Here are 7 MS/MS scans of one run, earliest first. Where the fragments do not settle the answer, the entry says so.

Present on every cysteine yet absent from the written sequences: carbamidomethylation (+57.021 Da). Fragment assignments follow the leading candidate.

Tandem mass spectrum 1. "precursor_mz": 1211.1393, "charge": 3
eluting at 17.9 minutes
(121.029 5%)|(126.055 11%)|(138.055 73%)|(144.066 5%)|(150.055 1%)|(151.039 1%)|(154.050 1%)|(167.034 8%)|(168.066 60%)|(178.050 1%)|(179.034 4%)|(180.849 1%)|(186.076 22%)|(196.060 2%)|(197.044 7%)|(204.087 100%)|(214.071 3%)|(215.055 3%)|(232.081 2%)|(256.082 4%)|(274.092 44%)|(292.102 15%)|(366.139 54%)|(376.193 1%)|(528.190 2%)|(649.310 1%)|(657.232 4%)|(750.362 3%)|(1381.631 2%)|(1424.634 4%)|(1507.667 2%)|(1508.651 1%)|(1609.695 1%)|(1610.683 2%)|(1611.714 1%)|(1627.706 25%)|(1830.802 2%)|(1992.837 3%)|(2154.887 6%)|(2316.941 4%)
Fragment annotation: -
Best candidate: no peptide assigned
Precursor neutral mass: 3630.396 Da

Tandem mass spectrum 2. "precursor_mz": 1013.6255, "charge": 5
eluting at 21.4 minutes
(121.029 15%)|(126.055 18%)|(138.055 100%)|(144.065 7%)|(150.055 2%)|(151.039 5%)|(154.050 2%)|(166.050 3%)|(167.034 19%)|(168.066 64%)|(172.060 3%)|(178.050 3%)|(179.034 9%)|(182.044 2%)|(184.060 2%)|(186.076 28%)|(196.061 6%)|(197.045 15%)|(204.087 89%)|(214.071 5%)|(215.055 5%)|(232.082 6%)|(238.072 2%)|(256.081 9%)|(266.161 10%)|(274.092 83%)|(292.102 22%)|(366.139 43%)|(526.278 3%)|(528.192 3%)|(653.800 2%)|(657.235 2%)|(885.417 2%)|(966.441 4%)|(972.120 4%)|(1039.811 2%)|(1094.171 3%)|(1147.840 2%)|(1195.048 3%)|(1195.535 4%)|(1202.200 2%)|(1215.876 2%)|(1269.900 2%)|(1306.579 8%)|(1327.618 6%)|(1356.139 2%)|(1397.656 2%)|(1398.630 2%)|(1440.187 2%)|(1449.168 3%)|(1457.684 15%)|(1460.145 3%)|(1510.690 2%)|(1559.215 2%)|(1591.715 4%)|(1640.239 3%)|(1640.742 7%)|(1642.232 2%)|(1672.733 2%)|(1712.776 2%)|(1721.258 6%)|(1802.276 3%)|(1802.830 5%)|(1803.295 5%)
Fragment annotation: -
Best candidate: no peptide assigned
Precursor neutral mass: 5063.091 Da

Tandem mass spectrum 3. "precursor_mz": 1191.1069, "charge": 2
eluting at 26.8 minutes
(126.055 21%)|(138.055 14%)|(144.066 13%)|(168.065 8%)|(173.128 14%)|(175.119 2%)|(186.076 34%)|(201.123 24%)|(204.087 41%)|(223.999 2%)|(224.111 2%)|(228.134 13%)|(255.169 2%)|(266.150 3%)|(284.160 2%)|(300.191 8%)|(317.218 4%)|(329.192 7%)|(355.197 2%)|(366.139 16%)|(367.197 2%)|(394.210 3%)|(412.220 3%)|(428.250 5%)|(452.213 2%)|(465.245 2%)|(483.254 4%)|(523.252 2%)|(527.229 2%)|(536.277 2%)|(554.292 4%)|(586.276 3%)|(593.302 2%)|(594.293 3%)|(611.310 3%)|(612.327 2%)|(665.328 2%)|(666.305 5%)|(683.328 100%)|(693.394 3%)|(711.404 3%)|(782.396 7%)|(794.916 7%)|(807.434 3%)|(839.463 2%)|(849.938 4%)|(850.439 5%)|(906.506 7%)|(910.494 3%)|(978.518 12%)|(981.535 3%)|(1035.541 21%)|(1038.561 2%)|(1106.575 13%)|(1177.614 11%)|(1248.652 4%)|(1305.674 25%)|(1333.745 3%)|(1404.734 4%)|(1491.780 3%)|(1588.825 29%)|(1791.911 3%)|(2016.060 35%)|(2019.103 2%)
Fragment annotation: {"175.119": "y1 +R", "329.192": "y3 +PG", "586.276": "y5 +PC", "683.328": "y6 +P", "782.396": "y7 +V", "978.518": "y9 +PV", "1035.541": "y10 +G", "1106.575": "y11 +A", "1177.614": "y12 +A", "1248.652": "y13 +A", "1305.674": "y14 +G", "1404.734": "y15 +V", "1491.780": "y16 +S", "1588.825": "y17 +P", "794.916": "y17^2+", "201.123": "b2 +TV", "300.191": "b3 +V", "428.250": "b4 +Q", "711.404": "b7 +PSV", "839.463": "b9 +GA", "910.494": "b10 +A", "981.535": "b11 +A", "1038.561": "b12 +G", "1333.745": "b15 +PVV", "666.305": "y6-NH3", "849.938": "y18-H2O^2+", "850.439": "y18-NH3^2+", "693.394": "b7-H2O", "173.128": "a2", "138.055": "HexNAc fragment oxonium", "144.066": "HexNAc fragment oxonium", "168.065": "HexNAc-2H2O oxonium", "186.076": "HexNAc-H2O oxonium", "204.087": "HexNAc oxonium", "366.139": "HexHexNAc oxonium", "2016.060": "Y0", "228.134": "internal VQ", "266.150": "internal PSV-H2O", "284.160": "internal PSV", "412.220": "internal VQPS", "483.254": "internal PSVGAA"}
Best candidate: TVVQPSVGAAAGPVVPPCPGR plus O-linked sugar of composition HexNAc1Hex1 (+365.132 Da), site not determined
Posterior probability: 0.90
Precursor neutral mass: 2380.199 Da

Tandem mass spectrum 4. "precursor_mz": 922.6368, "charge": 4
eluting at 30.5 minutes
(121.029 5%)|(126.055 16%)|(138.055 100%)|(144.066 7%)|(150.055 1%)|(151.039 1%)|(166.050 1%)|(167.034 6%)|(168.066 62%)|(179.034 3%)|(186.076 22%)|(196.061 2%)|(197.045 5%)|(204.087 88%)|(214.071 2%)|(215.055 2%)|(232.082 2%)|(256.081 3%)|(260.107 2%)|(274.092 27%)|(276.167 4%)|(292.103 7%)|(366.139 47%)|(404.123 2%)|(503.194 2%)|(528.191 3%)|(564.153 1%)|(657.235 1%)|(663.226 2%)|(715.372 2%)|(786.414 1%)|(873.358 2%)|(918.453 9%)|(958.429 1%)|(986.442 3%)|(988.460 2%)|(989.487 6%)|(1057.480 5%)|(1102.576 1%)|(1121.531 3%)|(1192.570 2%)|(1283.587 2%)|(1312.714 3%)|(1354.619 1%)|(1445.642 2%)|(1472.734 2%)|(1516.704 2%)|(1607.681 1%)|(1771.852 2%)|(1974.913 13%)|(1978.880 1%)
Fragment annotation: {"276.167": "y2 +TR", "715.372": "y6", "786.414": "y7 +A", "260.107": "b2 +VC", "503.194": "b4 +QD", "663.226": "b5 +C", "873.358": "b7 +PL", "986.442": "b8 +L", "1057.480": "b9 +A", "138.055": "HexNAc fragment oxonium", "144.066": "HexNAc fragment oxonium", "168.066": "HexNAc-2H2O oxonium", "186.076": "HexNAc-H2O oxonium", "204.087": "HexNAc oxonium", "274.092": "NeuAc-H2O oxonium", "292.103": "NeuAc oxonium", "366.139": "HexHexNAc oxonium", "528.191": "Hex2HexNAc oxonium", "657.235": "HexHexNAcNeuAc oxonium", "1771.852": "Y0", "1974.913": "Y1", "404.123": "internal CQD", "564.153": "internal CQDC"}
Best candidate: VCQDCPLLAPLN[+1913.6770]DTR picked at isotope +2
Posterior probability: 0.90
Chemical formula: C146H241N27O78S2; Theoretical neutral mass: 3684.5163 Da; Share of listed intensity explained: 83%; Bond coverage: 7 of 14; Precursor neutral mass: 3686.518 Da (M+2 peak)

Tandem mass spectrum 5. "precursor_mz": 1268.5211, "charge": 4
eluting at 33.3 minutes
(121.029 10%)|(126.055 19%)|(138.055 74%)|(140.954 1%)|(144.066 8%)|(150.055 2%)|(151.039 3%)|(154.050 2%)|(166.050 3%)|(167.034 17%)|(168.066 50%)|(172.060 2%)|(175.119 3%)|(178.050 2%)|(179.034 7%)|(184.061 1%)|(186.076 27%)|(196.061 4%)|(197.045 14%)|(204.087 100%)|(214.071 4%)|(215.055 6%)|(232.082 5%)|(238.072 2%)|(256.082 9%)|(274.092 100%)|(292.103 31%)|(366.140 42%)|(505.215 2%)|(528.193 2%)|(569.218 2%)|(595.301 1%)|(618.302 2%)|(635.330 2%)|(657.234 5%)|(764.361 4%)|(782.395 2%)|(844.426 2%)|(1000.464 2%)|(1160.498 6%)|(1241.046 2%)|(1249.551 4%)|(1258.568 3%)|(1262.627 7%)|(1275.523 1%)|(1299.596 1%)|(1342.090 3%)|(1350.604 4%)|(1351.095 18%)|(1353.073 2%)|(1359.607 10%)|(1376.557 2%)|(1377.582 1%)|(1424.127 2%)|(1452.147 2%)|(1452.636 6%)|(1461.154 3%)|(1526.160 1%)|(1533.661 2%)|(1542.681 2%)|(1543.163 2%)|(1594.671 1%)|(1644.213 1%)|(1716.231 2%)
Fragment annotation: -
Best candidate: not identified
Precursor neutral mass: 5070.055 Da

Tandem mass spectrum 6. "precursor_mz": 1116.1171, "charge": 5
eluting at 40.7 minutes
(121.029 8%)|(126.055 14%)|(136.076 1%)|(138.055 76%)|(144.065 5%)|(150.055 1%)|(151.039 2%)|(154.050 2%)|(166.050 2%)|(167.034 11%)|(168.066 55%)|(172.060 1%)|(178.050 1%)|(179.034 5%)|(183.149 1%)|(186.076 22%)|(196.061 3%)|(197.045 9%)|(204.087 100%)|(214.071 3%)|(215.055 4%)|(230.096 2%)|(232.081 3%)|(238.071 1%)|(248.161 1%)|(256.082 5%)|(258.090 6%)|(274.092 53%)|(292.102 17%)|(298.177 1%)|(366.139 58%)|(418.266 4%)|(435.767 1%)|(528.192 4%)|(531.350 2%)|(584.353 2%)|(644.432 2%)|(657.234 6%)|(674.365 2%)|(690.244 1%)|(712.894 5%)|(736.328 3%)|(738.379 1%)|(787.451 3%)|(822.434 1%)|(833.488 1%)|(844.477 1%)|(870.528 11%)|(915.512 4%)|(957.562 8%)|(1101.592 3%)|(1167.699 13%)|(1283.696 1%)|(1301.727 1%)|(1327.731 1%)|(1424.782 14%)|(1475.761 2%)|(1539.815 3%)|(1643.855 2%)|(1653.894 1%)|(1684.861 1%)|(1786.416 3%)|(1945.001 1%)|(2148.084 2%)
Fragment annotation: -
Best candidate: unknown
Precursor neutral mass: 5575.549 Da

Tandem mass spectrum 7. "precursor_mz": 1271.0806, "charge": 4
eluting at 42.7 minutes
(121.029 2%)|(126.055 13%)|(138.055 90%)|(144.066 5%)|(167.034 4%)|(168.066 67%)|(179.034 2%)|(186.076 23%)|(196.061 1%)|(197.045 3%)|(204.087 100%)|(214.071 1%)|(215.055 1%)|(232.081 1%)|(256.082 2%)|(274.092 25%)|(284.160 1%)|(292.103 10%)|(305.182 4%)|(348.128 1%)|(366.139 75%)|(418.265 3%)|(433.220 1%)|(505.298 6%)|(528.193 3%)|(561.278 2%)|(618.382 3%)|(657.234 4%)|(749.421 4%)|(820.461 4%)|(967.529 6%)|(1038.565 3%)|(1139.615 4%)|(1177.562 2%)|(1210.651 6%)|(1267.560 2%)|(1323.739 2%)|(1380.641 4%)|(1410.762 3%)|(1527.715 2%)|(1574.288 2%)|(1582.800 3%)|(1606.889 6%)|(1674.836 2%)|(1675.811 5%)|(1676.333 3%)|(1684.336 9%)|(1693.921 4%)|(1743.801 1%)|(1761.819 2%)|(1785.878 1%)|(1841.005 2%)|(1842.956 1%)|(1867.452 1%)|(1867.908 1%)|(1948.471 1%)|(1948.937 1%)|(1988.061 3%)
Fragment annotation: -
Best candidate: unassigned
Precursor neutral mass: 5080.293 Da

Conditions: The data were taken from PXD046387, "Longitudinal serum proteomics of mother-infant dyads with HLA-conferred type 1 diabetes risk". Source organism: Homo sapiens. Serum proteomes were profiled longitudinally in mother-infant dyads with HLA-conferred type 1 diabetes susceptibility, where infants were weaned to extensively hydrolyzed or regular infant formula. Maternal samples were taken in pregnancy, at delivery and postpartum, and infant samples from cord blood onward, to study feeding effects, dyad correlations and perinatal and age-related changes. The sample: material: cord blood serum; clinical group: HLA-conferred type 1 diabetes risk; time: birth. The proteins had been digested by trypsin. The fragmentation method was HCD, and the measurements were made on Q Exactive HF.